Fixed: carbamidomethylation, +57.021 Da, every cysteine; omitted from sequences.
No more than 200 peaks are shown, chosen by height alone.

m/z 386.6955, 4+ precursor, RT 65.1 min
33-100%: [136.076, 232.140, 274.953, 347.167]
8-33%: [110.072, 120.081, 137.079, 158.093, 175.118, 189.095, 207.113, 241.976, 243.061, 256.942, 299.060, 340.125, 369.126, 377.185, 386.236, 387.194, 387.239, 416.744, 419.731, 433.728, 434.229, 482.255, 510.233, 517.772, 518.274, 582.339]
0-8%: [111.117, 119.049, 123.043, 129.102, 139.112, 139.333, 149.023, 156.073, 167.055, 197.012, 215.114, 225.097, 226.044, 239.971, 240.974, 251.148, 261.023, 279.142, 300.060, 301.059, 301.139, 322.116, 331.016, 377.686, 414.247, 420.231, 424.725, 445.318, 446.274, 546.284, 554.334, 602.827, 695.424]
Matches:
#1 DSHLGSRLPAYDGR 99%
Molecular formula: C65H102N22O22 | Theoretical neutral mass: 1542.7539 Da | Precursor mass error: -0.7 ppm | Matched intensity: 53% | Bond coverage: 10 of 13 | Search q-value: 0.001 | Observed mass: 1542.753 Da
Interpreted peaks: 110.072: imm H; 136.076: imm Y; 137.079: imm Y iso1; 158.093: y1-NH3+; 175.118: y1+; 215.114: y2-NH3+; 225.097: int. SH; 232.140: y2+; 251.148: int. HL; 322.116: b3-H2O+; 340.125: b3+; 347.167: y3+; 377.185: b7++; 377.686: b7++ iso1; 414.247: int. LGSR; 424.725: b8-H2O++; 433.728: b8++; 434.229: b8++ iso1; 482.255: b9++; 510.233: b5+; 517.772: b10++; 518.274: b10++ iso1; 546.284: y10++; 602.827: y11++

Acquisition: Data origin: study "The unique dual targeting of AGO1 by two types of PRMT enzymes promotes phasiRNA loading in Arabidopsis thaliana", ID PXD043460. Sample: Arabidopsis thaliana. The study examines arginine methylation of the Arabidopsis silencing effector AGO1 and the PRMT enzymes responsible. An AGO1 protein band excised from SDS-PAGE was digested and analysed by LC-MS/MS to map symmetric and asymmetric arginine dimethylation sites. Experimental condition: extract: in-gel trypsin digest. Proteins were cut into peptides with trypsin. For these measurements the instrument was Q Exactive.